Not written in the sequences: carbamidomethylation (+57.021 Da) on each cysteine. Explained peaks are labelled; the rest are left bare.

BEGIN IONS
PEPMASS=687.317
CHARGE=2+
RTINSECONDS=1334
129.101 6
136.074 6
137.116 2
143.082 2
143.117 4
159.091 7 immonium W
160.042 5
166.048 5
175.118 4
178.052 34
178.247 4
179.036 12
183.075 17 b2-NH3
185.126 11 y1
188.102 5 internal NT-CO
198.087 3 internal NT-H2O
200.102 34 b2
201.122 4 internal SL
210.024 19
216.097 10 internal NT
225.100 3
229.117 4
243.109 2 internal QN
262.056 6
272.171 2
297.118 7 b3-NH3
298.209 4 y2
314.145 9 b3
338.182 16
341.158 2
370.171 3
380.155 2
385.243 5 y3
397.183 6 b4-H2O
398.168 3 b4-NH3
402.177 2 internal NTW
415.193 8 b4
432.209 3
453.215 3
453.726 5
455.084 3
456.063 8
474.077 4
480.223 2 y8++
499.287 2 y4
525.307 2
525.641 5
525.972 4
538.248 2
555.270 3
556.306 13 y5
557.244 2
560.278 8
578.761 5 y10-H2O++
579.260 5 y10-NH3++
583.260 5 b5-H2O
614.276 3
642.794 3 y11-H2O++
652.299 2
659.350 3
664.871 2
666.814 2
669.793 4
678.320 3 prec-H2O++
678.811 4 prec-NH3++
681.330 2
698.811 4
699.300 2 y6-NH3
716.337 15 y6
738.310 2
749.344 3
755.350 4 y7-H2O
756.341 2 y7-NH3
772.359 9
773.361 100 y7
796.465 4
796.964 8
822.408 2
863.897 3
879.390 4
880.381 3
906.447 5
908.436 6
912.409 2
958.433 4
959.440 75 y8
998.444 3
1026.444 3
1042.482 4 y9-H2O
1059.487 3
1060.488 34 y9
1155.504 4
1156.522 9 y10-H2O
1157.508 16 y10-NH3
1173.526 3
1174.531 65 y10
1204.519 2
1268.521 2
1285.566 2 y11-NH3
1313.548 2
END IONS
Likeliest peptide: AQNTWGCGNSLR(+10.01)
Confidence in the match: 99%
Modifications: a heavy SILAC label on R12
Intensity explained: 63%
Bond coverage: 10 of 11
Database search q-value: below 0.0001
Organism: Homo sapiens
Precursor neutral mass: 1372.619 Da
Order taken from the database: A1-Q2

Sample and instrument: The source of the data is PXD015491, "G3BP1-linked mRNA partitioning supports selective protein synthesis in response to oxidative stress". Species: Homo sapiens. The sample: strain: PC-3; material: cells; extract: streptavidin pull-down of APEX-biotinylated proteins; silac mix: light empty-vector APEX control and heavy APEX-G3BP1. Digest: trypsin. Instrument and fragmentation method: Orbitrap Fusion Lumos, HCD.